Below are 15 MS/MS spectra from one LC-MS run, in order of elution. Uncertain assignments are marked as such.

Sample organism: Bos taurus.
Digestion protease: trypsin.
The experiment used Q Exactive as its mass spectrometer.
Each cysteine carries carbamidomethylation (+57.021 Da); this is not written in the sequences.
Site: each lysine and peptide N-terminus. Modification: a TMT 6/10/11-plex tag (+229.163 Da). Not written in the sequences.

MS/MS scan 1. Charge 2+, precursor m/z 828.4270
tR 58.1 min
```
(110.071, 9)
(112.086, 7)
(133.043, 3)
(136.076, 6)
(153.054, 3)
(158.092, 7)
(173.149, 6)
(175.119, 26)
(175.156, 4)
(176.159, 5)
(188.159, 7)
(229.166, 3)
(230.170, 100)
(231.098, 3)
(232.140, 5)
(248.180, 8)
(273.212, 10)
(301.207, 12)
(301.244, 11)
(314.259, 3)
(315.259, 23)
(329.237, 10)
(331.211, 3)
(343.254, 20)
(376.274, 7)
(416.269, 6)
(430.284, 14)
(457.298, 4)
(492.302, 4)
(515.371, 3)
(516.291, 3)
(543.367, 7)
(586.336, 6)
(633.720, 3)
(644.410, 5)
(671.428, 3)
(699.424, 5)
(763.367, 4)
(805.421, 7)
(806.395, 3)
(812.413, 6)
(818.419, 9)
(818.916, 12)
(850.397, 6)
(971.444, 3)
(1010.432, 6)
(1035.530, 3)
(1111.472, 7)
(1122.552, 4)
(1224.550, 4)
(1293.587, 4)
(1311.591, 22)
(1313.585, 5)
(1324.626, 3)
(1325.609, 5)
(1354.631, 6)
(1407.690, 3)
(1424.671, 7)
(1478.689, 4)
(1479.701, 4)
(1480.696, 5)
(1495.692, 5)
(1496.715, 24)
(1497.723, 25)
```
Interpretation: ISITCSGSSSNVGR isolated at M+2 99%
Ion assignments: [(112.086, "R-NH3 immonium"), (133.043, "C(cam) immonium"), (158.092, "y1-NH3"), (175.119, "y1"), (230.170, "intact tag"), (232.140, "y2"), (315.259, "a1"), (331.211, "y3"), (343.254, "b1"), (430.284, "b2"), (515.371, "a3"), (543.367, "b3"), (644.410, "b4"), (763.367, "y8"), (818.419, "prec-H2O 2+"), (818.916, "prec-NH3 2+"), (850.397, "y9"), (1010.432, "y10"), (1035.530, "b8"), (1111.472, "y11"), (1122.552, "b9"), (1224.550, "y12"), (1293.587, "y13-H2O"), (1311.591, "y13")]

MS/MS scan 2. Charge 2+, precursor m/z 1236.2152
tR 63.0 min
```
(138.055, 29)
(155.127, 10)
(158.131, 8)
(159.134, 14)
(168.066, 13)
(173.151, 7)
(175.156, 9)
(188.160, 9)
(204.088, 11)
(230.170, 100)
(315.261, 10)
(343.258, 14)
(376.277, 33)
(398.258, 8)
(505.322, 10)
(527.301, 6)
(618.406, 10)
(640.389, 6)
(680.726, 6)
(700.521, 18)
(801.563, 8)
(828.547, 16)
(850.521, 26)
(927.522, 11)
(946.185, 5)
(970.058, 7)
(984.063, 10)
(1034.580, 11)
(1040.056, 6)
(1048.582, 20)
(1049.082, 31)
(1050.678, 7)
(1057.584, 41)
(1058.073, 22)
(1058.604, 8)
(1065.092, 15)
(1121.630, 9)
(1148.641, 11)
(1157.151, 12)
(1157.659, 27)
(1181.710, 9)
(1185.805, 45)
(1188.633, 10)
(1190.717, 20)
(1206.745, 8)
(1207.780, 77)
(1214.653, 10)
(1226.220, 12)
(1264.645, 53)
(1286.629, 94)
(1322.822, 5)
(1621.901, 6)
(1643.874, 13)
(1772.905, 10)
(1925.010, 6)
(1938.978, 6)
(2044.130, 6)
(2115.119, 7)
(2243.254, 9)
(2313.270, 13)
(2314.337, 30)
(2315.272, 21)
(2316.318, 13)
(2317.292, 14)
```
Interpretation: LKECCDKPLLEK with a sodium ion in place of a proton (+21.982 Da) (unlocalised) 90%
Ion assignments: [(230.170, "intact tag"), (315.261, "a1"), (343.258, "b1"), (376.277, "y1"), (505.322, "y2"), (618.406, "y3"), (700.521, "b2"), (801.563, "a3"), (828.547, "y5"), (927.522, "b9 2+"), (984.063, "b10 2+"), (1040.056, "b11-NH3 2+"), (1048.582, "b11 2+"), (1049.082, "b11 2+ M+1"), (1065.092, "y11 2+"), (1185.805, "y6"), (1286.629, "b6"), (1322.822, "y7"), (1643.874, "b7")]

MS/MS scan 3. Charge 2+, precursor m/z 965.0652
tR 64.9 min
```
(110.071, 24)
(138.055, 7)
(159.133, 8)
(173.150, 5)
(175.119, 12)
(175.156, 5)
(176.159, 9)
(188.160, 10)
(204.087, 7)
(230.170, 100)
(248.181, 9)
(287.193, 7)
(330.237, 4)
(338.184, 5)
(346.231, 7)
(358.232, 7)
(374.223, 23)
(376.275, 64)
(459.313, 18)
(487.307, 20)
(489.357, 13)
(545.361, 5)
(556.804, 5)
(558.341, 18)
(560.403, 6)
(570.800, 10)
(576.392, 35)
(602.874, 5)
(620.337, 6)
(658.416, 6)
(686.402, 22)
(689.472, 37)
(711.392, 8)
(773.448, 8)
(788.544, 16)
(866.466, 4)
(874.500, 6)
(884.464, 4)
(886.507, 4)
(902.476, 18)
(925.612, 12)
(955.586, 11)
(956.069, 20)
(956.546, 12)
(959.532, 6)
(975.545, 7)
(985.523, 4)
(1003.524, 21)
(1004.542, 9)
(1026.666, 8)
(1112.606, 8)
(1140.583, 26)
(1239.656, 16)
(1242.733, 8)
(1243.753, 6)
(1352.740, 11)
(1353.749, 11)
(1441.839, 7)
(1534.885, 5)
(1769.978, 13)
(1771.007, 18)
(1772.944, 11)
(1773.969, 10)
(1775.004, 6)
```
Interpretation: GSIAQSETHVLSIK isolated at M+1 99%
Ion assignments: [(110.071, "H immonium"), (230.170, "intact tag"), (287.193, "b1"), (338.184, "int(THV)"), (346.231, "a2"), (374.223, "b2"), (376.275, "y1"), (459.313, "a3"), (487.307, "b3"), (489.357, "y2"), (558.341, "b4"), (570.800, "b9 2+"), (576.392, "y3"), (620.337, "b10 2+"), (686.402, "b5"), (689.472, "y4"), (711.392, "b12-H2O 2+"), (773.448, "b6"), (788.544, "y5"), (884.464, "b7-H2O"), (902.476, "b7"), (925.612, "y6"), (956.069, "prec-NH3 2+"), (985.523, "b8-H2O"), (1003.524, "b8"), (1026.666, "y7"), (1140.583, "b9"), (1239.656, "b10"), (1242.733, "y9"), (1352.740, "b11"), (1353.749, "y10-NH3"), (1441.839, "y11")]

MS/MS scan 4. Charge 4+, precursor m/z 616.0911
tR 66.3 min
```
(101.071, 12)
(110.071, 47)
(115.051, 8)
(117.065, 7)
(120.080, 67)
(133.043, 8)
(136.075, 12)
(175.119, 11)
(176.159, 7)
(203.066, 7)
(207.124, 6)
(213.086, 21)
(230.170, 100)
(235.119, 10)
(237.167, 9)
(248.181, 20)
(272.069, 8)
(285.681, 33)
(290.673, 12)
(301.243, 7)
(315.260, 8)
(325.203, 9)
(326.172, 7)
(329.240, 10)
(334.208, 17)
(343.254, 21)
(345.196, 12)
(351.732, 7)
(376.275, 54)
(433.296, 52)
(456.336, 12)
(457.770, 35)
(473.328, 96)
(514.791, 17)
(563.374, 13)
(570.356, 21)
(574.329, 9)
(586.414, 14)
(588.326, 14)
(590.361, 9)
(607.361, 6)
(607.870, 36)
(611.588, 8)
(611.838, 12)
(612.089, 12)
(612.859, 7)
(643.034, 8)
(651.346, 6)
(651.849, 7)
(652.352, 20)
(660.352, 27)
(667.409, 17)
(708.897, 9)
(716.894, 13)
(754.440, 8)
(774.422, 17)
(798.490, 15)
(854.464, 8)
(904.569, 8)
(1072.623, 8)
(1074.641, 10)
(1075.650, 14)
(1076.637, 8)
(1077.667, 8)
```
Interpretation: none found

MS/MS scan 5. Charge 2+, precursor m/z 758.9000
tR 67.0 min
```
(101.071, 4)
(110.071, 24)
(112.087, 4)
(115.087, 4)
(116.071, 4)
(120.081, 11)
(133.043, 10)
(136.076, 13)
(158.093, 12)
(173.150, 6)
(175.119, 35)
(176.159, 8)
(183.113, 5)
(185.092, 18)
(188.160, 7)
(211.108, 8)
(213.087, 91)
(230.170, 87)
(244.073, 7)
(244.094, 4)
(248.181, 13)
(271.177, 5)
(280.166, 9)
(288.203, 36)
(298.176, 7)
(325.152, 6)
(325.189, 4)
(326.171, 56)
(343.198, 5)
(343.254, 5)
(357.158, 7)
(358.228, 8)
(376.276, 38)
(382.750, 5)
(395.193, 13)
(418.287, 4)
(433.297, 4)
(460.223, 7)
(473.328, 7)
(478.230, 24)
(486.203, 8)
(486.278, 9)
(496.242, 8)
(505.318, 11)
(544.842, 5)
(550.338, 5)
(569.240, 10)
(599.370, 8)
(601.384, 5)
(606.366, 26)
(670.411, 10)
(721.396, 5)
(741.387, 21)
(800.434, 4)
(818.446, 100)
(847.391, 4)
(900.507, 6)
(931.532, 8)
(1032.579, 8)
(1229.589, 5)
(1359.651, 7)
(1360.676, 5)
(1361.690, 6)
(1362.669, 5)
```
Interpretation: QQLAPYSD(-h2o)DLR 35% / QQLAPYSDD(-h2o)LR 35% / QQLAPYS(-h2o)DDLR 20%
Ion assignments for the leading candidate: [(101.071, "Q immonium"), (112.087, "R-NH3 immonium"), (136.076, "Y immonium"), (158.093, "y1-NH3"), (175.119, "y1"), (230.170, "intact tag"), (271.177, "y2-NH3"), (288.203, "y2"), (358.228, "b1"), (486.278, "b2"), (599.370, "b3"), (670.411, "b4"), (847.391, "y7"), (1229.589, "b9")]

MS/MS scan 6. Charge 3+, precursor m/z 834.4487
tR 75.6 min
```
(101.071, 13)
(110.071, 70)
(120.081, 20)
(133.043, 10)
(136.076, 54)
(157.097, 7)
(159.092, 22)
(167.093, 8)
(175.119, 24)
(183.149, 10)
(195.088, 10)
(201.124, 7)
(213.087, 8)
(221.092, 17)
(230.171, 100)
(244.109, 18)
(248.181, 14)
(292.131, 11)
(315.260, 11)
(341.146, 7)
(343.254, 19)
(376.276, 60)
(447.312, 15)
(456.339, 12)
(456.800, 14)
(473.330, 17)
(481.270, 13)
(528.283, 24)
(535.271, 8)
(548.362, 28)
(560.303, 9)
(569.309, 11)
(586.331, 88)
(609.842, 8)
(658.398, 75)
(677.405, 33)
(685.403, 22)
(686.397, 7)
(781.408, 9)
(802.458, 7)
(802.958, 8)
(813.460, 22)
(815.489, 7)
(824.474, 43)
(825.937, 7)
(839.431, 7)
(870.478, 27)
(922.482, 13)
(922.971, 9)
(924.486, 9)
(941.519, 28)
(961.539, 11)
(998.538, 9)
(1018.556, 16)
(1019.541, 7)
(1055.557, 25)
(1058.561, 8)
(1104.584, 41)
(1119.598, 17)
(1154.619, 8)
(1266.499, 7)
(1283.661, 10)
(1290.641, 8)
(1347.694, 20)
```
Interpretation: LLSDPDQGVEVTGHFETAK 99%
Ion assignments: [(101.071, "Q immonium"), (110.071, "H immonium"), (120.081, "F immonium"), (157.097, "int(GV)"), (167.093, "int(GH-CO)"), (195.088, "int(GH)"), (201.124, "int(LS)"), (213.087, "int(DP)"), (230.171, "intact tag"), (315.260, "a1"), (341.146, "int(PDQ)"), (343.254, "b1"), (376.276, "y1"), (447.312, "y2"), (456.339, "b2"), (481.270, "y6 2+"), (548.362, "y3"), (560.303, "y8 2+"), (609.842, "y9 2+"), (658.398, "b4"), (677.405, "y4"), (824.474, "y5"), (839.431, "b14 2+"), (870.478, "b6"), (922.482, "y15 2+"), (961.539, "y6"), (998.538, "b7"), (1018.556, "y7"), (1055.557, "b8"), (1119.598, "y8"), (1154.619, "b9"), (1283.661, "b10")]

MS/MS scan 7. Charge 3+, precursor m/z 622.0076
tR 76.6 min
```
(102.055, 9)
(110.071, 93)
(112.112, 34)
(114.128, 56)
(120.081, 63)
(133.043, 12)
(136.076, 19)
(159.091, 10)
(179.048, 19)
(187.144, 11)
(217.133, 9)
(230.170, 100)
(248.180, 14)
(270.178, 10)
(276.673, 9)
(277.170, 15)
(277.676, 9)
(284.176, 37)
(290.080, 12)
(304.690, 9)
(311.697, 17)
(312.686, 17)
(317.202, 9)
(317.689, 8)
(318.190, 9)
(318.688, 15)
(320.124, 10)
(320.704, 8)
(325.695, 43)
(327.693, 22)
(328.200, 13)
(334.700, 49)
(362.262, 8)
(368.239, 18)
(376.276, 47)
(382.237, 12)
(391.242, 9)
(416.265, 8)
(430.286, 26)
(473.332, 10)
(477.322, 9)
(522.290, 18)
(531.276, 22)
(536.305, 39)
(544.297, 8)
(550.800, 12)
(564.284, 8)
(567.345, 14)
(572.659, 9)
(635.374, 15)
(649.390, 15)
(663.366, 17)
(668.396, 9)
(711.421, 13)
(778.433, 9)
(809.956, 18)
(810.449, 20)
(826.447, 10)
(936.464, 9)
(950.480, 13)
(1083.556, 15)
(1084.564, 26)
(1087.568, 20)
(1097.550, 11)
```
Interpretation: SLHTVFGDELCK 75% / something else 25%
Ion assignments: [(102.055, "E immonium"), (110.071, "H immonium"), (120.081, "F immonium"), (133.043, "C(cam) immonium"), (230.170, "intact tag"), (284.176, "b3 2+"), (317.202, "b1"), (320.124, "int(FGD)"), (325.695, "b4-H2O 2+"), (334.700, "b4 2+"), (376.276, "y1"), (430.286, "b2"), (536.305, "y2"), (567.345, "b3"), (649.390, "y3"), (668.396, "b4"), (778.433, "y4"), (950.480, "y6"), (1097.550, "y7")]

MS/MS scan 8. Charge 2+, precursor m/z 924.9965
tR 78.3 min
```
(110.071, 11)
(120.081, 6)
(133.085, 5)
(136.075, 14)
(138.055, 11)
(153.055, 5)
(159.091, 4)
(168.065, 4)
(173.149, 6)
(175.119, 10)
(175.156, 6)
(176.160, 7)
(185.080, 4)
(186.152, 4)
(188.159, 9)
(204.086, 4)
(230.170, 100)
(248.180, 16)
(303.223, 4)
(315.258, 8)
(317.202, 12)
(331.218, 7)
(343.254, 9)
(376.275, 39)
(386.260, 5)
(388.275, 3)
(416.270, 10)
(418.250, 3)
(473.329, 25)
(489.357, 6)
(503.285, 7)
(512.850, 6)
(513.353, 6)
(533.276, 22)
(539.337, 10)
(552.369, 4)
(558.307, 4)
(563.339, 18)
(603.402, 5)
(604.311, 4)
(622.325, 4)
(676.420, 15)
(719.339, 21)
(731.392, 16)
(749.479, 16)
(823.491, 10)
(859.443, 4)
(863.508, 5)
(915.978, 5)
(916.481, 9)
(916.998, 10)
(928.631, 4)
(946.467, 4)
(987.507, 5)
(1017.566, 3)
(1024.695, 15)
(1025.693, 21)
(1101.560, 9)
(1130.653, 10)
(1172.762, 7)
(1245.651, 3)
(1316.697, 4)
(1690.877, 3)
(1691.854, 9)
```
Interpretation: TSDAN(deam)INWNNLK 99%
Ion assignments: [(159.091, "W immonium"), (230.170, "intact tag"), (303.223, "a1"), (331.218, "b1"), (376.275, "y1"), (418.250, "b2"), (489.357, "y2"), (533.276, "b3"), (603.402, "y3"), (604.311, "b4"), (719.339, "b5"), (916.481, "prec-NH3 2+"), (946.467, "b7"), (1017.566, "y6"), (1130.653, "y7")]

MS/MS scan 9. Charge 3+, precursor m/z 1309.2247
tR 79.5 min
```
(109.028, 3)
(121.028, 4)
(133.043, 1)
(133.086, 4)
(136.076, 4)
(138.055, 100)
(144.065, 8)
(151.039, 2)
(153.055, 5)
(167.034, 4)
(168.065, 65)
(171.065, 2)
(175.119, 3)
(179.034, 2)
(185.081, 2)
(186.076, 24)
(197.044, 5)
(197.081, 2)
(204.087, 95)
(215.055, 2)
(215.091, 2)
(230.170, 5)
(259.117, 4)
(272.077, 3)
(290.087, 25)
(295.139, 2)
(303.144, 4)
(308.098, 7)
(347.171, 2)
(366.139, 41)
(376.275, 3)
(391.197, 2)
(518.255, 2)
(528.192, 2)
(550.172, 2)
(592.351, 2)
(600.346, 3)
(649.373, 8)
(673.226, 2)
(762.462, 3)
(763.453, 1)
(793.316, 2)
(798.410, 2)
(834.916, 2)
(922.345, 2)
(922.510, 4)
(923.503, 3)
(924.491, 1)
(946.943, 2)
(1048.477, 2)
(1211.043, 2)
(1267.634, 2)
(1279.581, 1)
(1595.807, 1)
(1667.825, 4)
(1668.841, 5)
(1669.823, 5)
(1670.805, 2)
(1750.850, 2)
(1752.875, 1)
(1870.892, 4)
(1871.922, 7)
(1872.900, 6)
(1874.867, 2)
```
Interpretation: CQCDELCSYYQSCCADFMAECKPQVTR isolated at M+1 55% / CQCDELCSYYQ(deam)SCCADFMAECKPQVTR 5% / something else 40%
Ion assignments for the leading candidate: [(133.043, "C(cam) immonium"), (136.076, "Y immonium"), (175.119, "y1"), (230.170, "intact tag"), (518.255, "b2"), (600.346, "y5"), (793.316, "b4"), (798.410, "y11 2+"), (922.345, "b5"), (1595.807, "y11")]

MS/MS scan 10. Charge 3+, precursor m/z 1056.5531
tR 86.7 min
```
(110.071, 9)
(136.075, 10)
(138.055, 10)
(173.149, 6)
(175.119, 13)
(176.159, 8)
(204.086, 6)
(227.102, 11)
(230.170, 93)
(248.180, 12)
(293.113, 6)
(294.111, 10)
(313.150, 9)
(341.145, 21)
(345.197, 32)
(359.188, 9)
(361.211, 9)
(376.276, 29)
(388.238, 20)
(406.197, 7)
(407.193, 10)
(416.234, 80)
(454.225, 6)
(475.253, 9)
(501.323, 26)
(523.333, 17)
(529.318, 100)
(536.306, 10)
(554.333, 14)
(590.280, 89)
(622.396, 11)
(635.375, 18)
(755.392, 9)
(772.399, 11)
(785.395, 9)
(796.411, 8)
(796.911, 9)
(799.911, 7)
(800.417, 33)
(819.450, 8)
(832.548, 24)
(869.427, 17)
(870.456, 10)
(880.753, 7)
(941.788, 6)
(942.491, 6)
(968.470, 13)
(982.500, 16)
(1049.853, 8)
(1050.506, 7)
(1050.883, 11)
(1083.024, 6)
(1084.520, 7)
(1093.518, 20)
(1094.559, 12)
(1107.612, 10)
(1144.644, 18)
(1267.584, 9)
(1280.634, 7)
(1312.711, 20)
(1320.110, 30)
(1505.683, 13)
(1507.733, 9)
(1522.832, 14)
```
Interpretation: DAIPENLPPLTADFAEDKDVCK plus a sodium ion in place of a proton (+21.982 Da), site not determined 40% / something else 60%
Ion assignments: [(230.170, "intact tag"), (341.145, "int(PEN)"), (345.197, "b1"), (376.276, "y1"), (388.238, "a2"), (416.234, "b2"), (501.323, "a3"), (529.318, "b3"), (536.306, "y2"), (635.375, "y3"), (796.411, "y9 2+"), (796.911, "y9 2+ M+1"), (1050.883, "prec-NH3 3+")]

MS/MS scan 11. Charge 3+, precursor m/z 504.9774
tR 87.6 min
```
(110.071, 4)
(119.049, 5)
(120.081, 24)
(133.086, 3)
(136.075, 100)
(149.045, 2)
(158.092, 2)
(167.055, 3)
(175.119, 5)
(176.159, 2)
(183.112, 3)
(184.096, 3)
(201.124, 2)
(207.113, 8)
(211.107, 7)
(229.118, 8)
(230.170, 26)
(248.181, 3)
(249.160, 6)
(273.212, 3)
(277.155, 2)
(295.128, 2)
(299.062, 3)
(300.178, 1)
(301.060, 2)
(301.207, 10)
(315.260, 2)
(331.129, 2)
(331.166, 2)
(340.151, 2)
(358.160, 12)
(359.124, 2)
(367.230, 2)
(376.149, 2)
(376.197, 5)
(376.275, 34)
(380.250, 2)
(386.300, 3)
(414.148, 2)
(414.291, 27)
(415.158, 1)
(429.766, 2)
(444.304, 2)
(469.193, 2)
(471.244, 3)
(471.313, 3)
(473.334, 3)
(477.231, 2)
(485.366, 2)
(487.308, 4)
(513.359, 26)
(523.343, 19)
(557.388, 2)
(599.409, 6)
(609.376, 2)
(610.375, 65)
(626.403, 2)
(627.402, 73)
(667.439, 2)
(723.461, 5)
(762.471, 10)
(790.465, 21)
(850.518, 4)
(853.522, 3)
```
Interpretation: ALVNYISFK 99%
Ion assignments: [(120.081, "F immonium"), (136.075, "Y immonium"), (183.112, "int(IS-H2O)"), (201.124, "int(IS)"), (230.170, "intact tag"), (249.160, "int(YI-CO)"), (273.212, "a1"), (277.155, "int(YI)"), (301.207, "b1"), (376.275, "y1"), (386.300, "a2"), (414.291, "b2"), (485.366, "a3"), (513.359, "b3"), (523.343, "y2"), (599.409, "a4"), (610.375, "y3"), (627.402, "b4"), (723.461, "y4"), (762.471, "a5"), (790.465, "b5")]

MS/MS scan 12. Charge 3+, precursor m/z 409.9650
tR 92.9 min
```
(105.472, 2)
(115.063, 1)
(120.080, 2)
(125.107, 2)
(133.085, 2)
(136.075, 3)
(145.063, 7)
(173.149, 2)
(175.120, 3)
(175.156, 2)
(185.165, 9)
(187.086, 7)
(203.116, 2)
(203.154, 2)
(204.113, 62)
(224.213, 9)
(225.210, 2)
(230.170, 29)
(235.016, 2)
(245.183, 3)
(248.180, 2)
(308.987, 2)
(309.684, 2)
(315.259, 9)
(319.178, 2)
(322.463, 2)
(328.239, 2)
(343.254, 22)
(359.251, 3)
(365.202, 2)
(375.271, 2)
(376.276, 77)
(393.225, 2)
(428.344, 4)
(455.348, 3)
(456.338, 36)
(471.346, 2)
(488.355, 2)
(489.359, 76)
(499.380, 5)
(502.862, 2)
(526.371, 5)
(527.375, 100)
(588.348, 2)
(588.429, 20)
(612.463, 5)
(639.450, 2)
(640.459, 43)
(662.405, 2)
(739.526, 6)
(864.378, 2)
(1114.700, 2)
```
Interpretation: LIAIVLK 99%
Ion assignments: [(230.170, "intact tag"), (245.183, "y2 2+"), (315.259, "a1"), (343.254, "b1"), (359.251, "y1-NH3"), (376.276, "y1"), (428.344, "a2"), (456.338, "b2"), (471.346, "y2-H2O"), (489.359, "y2"), (499.380, "a3"), (527.375, "b3"), (588.429, "y3"), (612.463, "a4"), (640.459, "b4"), (739.526, "b5")]

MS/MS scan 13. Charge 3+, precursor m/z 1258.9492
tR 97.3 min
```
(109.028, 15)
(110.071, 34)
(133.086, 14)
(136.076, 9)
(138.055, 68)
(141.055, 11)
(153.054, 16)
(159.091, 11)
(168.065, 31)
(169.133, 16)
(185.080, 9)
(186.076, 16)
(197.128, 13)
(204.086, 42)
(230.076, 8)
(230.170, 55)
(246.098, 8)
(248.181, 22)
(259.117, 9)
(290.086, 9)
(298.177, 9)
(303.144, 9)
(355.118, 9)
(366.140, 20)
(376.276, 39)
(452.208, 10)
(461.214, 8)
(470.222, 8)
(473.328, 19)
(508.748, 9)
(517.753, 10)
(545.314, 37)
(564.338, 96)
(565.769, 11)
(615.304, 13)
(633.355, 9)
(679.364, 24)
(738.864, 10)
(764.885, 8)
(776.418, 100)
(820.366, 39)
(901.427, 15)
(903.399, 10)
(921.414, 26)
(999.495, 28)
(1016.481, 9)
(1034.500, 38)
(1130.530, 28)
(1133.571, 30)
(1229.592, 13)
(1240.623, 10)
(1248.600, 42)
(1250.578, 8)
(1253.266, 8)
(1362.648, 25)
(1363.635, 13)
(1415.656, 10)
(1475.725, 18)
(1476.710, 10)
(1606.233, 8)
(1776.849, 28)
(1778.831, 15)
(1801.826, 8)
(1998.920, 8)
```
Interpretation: SLDCDTLVDNISVDPVTGDLWVGCHPN(deam)GMK isolated at M+1 90%
Ion assignments: [(110.071, "H immonium"), (159.091, "W immonium"), (169.133, "int(PV-CO)"), (197.128, "int(PV)"), (230.076, "int(DN)"), (230.170, "intact tag"), (298.177, "int(PVT)"), (355.118, "int(GCH)"), (376.276, "y1"), (470.222, "int(PVTGD)"), (545.314, "b3"), (564.338, "y3"), (565.769, "y8 2+"), (615.304, "y9 2+"), (679.364, "y4"), (764.885, "y11 2+"), (776.418, "y5"), (820.366, "b5"), (901.427, "y14 2+"), (903.399, "b6-H2O"), (921.414, "b6"), (999.495, "y16 2+"), (1016.481, "b7-H2O"), (1034.500, "b7"), (1130.530, "y8"), (1133.571, "b8"), (1229.592, "y9"), (1248.600, "b9"), (1362.648, "b10"), (1475.725, "b11"), (1776.849, "b14")]

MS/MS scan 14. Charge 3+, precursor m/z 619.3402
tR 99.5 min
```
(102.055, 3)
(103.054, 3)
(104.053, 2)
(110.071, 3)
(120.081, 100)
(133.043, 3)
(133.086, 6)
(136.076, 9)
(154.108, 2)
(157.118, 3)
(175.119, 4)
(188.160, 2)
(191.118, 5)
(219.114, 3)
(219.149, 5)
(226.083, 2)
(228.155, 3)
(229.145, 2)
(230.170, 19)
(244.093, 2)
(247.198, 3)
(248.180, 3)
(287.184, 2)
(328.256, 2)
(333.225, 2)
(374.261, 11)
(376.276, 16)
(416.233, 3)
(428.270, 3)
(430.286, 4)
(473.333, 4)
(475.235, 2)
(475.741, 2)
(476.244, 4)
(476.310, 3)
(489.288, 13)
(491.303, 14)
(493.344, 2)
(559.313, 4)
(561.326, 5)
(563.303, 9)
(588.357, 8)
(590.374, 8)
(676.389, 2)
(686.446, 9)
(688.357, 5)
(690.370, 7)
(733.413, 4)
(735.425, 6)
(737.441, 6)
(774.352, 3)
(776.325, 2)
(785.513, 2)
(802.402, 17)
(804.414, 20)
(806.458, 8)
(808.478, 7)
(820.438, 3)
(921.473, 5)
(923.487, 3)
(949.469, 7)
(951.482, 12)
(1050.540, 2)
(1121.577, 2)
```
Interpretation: TVM(ox)E(-h2o)NFVAFVDK 65% / T(-h2o)VM(ox)ENFVAFVDK 25%
Ion assignments for the leading candidate: [(104.053, "M immonium"), (120.081, "F immonium"), (191.118, "int(AF-CO)"), (219.114, "int(AF)"), (226.083, "int(E(-h2o)N)"), (230.170, "intact tag"), (376.276, "y1"), (430.286, "b2"), (476.244, "y10 3+"), (491.303, "y2"), (559.313, "b3-H2O"), (590.374, "y3"), (688.357, "b4"), (737.441, "y4"), (802.402, "b5"), (808.478, "y5"), (921.473, "a6"), (949.469, "b6")]

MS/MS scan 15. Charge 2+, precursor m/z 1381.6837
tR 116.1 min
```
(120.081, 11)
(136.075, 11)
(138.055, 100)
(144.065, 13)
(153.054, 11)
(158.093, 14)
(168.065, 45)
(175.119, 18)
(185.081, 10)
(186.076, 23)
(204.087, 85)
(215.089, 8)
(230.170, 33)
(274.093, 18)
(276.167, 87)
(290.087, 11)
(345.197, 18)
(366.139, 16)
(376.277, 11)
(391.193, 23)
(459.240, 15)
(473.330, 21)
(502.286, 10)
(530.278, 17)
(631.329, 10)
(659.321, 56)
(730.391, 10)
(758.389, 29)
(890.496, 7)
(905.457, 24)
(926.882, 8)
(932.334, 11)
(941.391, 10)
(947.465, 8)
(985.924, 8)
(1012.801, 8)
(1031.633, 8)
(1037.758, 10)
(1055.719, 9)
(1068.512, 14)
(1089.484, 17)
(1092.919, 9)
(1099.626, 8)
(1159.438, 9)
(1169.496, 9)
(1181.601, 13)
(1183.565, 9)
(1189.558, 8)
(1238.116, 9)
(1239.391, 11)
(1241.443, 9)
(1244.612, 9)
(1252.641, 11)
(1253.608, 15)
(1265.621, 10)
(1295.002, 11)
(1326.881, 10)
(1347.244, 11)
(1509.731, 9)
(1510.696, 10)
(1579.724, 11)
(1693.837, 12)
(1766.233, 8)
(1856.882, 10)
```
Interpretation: DNAEVFYLAGLTFLTN(deam)ANADDTR isolated at M+1 50% / DNAEVFYLAGLTFLTNAN(deam)ADDTR isolated at M+1 40%
Ion assignments for the leading candidate: [(120.081, "F immonium"), (136.075, "Y immonium"), (158.093, "y1-NH3"), (175.119, "y1"), (230.170, "intact tag"), (276.167, "y2"), (345.197, "b1"), (391.193, "y3"), (459.240, "b2"), (502.286, "a3"), (530.278, "b3"), (631.329, "a4"), (659.321, "b4"), (730.391, "a5"), (758.389, "b5"), (905.457, "b6"), (1068.512, "b7"), (1181.601, "b8"), (1252.641, "b9"), (1509.731, "y14"), (1693.837, "y16")]